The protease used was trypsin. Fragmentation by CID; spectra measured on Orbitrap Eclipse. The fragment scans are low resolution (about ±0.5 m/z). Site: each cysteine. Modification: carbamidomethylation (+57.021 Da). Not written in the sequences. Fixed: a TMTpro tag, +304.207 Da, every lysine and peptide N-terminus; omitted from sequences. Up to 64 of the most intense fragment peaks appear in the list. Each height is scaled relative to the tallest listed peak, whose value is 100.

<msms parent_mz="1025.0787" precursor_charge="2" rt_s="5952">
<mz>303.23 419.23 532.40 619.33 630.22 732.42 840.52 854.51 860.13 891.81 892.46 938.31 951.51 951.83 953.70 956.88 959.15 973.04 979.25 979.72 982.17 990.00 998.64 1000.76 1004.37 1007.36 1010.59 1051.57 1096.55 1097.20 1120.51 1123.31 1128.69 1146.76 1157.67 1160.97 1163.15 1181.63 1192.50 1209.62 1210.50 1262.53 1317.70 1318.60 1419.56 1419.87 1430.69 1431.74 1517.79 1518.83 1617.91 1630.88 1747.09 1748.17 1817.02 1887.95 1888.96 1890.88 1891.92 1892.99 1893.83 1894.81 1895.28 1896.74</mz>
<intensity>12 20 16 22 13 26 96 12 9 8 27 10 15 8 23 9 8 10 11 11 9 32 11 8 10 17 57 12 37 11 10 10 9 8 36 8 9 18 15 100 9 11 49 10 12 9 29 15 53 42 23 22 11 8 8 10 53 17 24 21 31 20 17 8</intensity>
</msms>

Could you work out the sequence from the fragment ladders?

Neutral precursor mass: 2048.143 Da, from m/z 1025.0787 at charge 2+.

Series: y; read from: C-terminus; start: water plus a proton (19.018):
y2 303.23: +284.21 = perhaps F + H, or H + M(+15.99), or Q + R (order unknown)
y? 630.22: +326.99 = an open gap
y? 840.52: +210.30 = perhaps L/I + P (order unknown)
y? 953.70: +113.18 = L/I
y? 1010.59: +56.89 = G
y? 1157.67: +147.08 = F
y? 1317.70: +160.03 = C(+57.02)
y? 1430.69: +112.99 = L/I
y? 1517.79: +87.10 = S
y? 1630.88: +113.09 = L/I
The last y ion falls 418.27 short of MH+, which corresponds to N with the terminal +304.21

Start at 1.007 (a proton) and follow the b series from the N-terminus:
b1 419.23: +418.22 = N with the terminal +304.21
b2 532.40: +113.17 = L/I
b3 619.33: +86.93 = S
b4 732.42: +113.09 = L/I
b5 892.46: +160.04 = C(+57.02)
b7 1096.55: +204.09 = perhaps F + G, or G + M(+15.99) (order unknown)
b8 1209.62: +113.07 = L/I
b10 1419.87: +210.25 = perhaps L/I + P (order unknown)
b12 1617.91: +198.04 = perhaps P + T, or V + V (order unknown)
b13 1747.09: +129.18 = E
From the last b ion to the whole peptide (MH+ - H2O): 284.05 = perhaps F + H, or H + M(+15.99), or Q + R (order unknown)

These singly charged ions give only part of the sequence: NLSLCFGL<gap 210.25><gap 198.04>E<gap 284.21>. L stands for leucine or isoleucine, which have the same mass.

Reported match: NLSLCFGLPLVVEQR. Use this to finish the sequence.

PL accounts for the 210.25 gap (calc. 210.137).
VV accounts for the 198.04 gap (calc. 198.137).
QR accounts for the 284.21 gap (calc. 284.160).
Total: 2048.141 Da calculated, 2048.143 Da from the precursor.

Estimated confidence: 0.99
Annotation: y2 (303.23) | y5 (630.22) | y7 (840.52) | y8 (953.70) | y9 (1010.59) | y10 (1157.67) | y11 (1317.70) | y12 (1430.69) | y13 (1517.79) | y14 (1630.88) | b1 (419.23) | b2 (532.40) | b3 (619.33) | b4 (732.42) | b5 (892.46) | b7 (1096.55) | b8 (1209.62) | b10 (1419.87) | b12 (1617.91) | b13 (1747.09) | a8 (1181.63) | b8 13C (1210.50) | y11 13C (1318.60) | y12 13C (1431.74) | b13 13C (1748.17)